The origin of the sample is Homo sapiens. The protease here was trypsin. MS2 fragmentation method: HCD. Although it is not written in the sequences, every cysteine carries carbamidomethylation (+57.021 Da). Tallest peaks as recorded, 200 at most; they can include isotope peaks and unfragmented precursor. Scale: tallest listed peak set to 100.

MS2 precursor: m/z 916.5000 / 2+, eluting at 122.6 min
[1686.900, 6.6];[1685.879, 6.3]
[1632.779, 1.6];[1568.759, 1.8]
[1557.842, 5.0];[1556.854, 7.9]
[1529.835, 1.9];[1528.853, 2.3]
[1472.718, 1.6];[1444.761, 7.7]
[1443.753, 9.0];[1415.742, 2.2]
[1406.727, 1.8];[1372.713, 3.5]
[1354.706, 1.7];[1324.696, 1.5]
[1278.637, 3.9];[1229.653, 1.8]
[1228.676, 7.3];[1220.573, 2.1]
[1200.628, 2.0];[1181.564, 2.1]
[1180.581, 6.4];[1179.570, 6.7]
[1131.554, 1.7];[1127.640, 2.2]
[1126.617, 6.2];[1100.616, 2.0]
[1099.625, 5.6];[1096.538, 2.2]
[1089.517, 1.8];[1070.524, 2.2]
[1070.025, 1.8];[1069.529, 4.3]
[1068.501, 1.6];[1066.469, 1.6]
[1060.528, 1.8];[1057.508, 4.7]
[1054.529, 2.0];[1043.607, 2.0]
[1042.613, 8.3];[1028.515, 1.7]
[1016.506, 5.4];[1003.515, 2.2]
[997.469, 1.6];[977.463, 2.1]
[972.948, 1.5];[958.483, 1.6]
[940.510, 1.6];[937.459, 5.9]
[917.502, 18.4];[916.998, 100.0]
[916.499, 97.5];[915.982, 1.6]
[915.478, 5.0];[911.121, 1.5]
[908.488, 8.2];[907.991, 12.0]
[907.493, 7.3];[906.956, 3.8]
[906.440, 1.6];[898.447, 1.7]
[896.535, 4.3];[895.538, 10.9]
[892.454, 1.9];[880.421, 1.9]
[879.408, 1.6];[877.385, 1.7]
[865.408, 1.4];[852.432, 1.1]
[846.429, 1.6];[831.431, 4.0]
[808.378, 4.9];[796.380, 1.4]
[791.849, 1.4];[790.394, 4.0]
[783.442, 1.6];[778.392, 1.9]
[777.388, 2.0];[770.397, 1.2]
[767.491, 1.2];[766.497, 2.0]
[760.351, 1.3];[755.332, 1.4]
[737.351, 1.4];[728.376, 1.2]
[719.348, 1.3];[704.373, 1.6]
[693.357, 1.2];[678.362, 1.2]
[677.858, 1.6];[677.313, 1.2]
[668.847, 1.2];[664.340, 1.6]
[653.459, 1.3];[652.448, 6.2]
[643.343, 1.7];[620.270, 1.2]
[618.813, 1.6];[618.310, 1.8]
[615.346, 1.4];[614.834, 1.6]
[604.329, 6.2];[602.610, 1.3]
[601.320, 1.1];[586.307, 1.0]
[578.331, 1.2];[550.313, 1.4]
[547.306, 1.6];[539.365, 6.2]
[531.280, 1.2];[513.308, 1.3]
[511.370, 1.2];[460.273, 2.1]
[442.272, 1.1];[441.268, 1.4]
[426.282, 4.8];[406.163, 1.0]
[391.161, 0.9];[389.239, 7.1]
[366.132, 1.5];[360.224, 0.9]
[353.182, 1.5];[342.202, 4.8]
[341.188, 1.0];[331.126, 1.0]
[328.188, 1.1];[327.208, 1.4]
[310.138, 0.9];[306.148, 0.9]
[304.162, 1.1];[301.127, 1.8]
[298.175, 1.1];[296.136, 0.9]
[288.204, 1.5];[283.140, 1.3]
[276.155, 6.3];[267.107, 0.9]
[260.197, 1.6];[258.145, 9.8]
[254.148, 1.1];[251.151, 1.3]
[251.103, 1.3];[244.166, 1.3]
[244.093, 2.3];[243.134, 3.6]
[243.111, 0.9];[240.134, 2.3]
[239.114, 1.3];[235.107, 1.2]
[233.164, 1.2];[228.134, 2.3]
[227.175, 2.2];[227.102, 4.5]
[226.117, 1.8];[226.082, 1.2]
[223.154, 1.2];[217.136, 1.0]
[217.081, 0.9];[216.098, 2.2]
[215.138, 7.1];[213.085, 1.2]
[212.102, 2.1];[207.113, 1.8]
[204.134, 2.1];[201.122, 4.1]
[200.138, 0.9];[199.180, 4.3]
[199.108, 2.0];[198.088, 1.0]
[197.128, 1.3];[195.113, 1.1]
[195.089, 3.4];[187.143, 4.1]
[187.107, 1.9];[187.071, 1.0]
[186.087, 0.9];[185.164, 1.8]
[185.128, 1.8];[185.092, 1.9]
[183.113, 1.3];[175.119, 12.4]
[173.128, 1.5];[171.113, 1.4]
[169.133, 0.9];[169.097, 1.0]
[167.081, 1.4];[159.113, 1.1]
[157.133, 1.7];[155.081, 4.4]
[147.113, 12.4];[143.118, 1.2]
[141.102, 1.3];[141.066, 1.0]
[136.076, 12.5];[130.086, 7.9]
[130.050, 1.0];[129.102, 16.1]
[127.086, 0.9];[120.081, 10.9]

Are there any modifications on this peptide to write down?
None to report.

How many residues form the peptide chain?
It has 17 residues.

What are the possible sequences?
RVAVILNEFGEGSALEK
Assignment confidence: 0.99
Next best: -

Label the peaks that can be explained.
916.998	p^2 iso1
916.499	p^2
917.502	p^2 iso2
129.102	y1-18
147.113	y1
907.991	p-17^2
120.081	immonium F
895.538	b8
258.145	y2-18
1443.753	b14
1042.613	b9
908.488	p-17^2 iso1
130.086	y1-17
1556.854	b15
1444.761	b14 iso1
907.493	p-18^2
1228.676	b11
389.239	y3
215.138	internal LE-28
276.155	y2
1685.879	b16
652.448	b6
539.365	b5
604.329	y6
937.459	y9
1099.625	b10
426.282	b4
896.535	b8 iso1
199.180	internal IL-28
790.394	y8
243.134	internal LE
1372.713	b13
244.093	internal NE
228.134	internal LN
1528.853	a15
216.098	internal GSA
227.175	internal IL
460.273	y4
1043.607	b9 iso1
766.497	b7
1406.727	y13
185.128	internal AL
1354.706	b13-18
157.133	internal AL-28
643.343	b12^2
547.306	y5
614.834	b11^2
677.858	b13-18^2
327.208	b3
550.313	b10^2
171.113	internal VA
226.082	internal NE-18
143.118	internal VA-28
678.362	b13-18^2 iso1
511.370	a5
187.071	internal GE
198.088	internal GSA-18
331.126	internal GEGS
391.161	internal NEF
200.138	internal LN-28

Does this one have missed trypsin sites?
Yes; the enzyme missed 1, after R1.

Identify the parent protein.
Zinc-regulated GTPase metalloprotein activator 1A (ZNG1A, Q9BRT8), residues 70 to 86; it is shared, with other genes numbering 1.